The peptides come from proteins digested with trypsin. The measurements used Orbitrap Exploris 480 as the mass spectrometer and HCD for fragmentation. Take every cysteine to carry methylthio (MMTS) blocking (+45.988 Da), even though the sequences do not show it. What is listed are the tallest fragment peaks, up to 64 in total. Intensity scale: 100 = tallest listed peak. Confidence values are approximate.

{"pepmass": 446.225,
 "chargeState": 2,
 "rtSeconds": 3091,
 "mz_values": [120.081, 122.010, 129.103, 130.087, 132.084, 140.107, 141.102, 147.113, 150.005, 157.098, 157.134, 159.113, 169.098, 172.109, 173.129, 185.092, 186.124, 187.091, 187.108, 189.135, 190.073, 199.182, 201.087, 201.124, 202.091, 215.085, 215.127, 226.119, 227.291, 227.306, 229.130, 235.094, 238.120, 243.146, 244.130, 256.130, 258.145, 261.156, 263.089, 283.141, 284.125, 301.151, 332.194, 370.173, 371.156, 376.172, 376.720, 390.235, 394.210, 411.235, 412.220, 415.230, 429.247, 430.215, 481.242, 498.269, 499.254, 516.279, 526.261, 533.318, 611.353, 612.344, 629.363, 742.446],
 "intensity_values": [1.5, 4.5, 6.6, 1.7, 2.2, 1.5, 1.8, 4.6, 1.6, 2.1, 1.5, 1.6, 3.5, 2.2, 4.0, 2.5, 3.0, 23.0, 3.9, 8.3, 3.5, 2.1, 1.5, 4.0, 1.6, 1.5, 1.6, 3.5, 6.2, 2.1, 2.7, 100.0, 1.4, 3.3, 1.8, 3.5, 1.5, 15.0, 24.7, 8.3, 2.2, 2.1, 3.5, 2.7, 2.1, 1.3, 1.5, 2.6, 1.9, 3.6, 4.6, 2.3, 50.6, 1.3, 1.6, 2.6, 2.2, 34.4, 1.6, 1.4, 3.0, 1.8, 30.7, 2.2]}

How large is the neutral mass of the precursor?
Mass (neutral) 890.435 Da, computed as (m/z − 1.00728) × 2.

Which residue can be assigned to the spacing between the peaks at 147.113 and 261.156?
With a residue mass of 114.043, asparagine (N) matches the gap of 114.043.

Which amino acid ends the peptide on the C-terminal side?
K = lysine.

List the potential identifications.
CLLSPANK [confident]

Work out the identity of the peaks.
147.11 y(1) | 261.16 y(2) | 332.19 y(3) | 429.25 y(4) | 215.13 y(4)++ | 516.28 y(5) | 629.36 y(6) | 742.45 y(7) | 263.09 b(2) | 376.17 b(3) | 129.10 y(1)-H2O | 130.09 y(1)-NH3 | 243.15 y(2)-H2O | 244.13 y(2)-NH3 | 411.24 y(4)-H2O | 412.22 y(4)-NH3 | 498.27 y(5)-H2O | 499.25 y(5)-NH3 | 611.35 y(6)-H2O | 122.01 a(1) | 235.09 a(2) | 141.10 internal PA-CO | 157.10 internal SP-CO | 169.10 internal PA | 173.13 internal LS-CO | 185.09 internal SP | 201.12 internal LS | 238.12 internal SPA-H2O | 256.13 internal SPA | 283.14 internal PAN | 370.17 internal SPAN

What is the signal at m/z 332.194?
The signal at m/z 332.194 corresponds to y(3), namely the last 3 residues (ANK), charge 1+.